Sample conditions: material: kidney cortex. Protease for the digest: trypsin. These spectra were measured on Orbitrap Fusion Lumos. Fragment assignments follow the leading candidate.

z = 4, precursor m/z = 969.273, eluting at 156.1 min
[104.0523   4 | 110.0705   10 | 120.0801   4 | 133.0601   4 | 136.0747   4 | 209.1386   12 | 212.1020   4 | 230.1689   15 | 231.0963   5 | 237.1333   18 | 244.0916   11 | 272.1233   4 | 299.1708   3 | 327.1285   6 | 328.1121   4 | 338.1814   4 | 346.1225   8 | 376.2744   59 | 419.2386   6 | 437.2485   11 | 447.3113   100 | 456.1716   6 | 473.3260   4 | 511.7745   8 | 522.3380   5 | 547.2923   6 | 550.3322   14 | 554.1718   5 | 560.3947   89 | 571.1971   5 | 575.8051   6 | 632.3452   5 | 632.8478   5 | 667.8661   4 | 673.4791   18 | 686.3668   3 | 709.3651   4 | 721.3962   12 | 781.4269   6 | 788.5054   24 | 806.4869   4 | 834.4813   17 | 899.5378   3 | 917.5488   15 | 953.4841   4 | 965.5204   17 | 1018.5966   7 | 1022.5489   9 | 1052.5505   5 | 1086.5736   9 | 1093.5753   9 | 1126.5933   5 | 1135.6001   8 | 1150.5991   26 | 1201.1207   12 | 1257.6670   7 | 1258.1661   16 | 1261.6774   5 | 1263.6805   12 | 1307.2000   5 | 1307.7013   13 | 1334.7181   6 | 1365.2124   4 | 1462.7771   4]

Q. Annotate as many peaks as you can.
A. y1 (376.27); y2 (447.31); y3 (560.39); y4 (673.48); y5 (788.51); y6 (917.55); y7 (1018.60); y9 (1261.68); b2 (237.13); b3 (338.18); b4 (437.25); b5 (550.33); b8 (721.40); b9 (834.48); b10 (965.52); b11 (1022.55); b11^2 (511.77); b12 (1093.58); b12^2 (547.29); b13 (1150.60); b13^2 (575.81); b14 (1263.68); b14^2 (632.35); b15 (1334.72); b15^2 (667.87); b16 (1462.78); b17^2 (781.43); b25^2 (1135.60); b26^2 (1201.12); b27^2 (1257.67); b28^2 (1307.20); y6-18 (899.54); b4-18 (419.24); b25-18^2 (1126.59); a2 (209.14); a5 (522.34); a9 (806.49); TE internal (231.10); DQ internal (244.09); AQV internal (299.17); TED-18 internal (328.11); TED internal (346.12); immonium M (104.05); immonium H (110.07); cleaved tag (230.17); b14^2 13C (632.85); b27^2 13C (1258.17); b28^2 13C (1307.70)

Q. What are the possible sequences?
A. HVTVIGGGLMGAGIAQVAAATGHTVMLVDQTEDILAK(tmt)
Chance of being right: 99%

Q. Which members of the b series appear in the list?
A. b2, b3, b4, b5, b8, b9, b10, b11, b12, b13, b14, b15, b16, b17, b25, b26, b27 and b28.

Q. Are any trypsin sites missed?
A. Zero.

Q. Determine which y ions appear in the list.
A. y1, y2, y3, y4, y5, y6, y7 and y9.

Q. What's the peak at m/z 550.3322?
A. Identity of m/z 550.3322: b5 - the first 5 residues (HVTVI), charge 1+.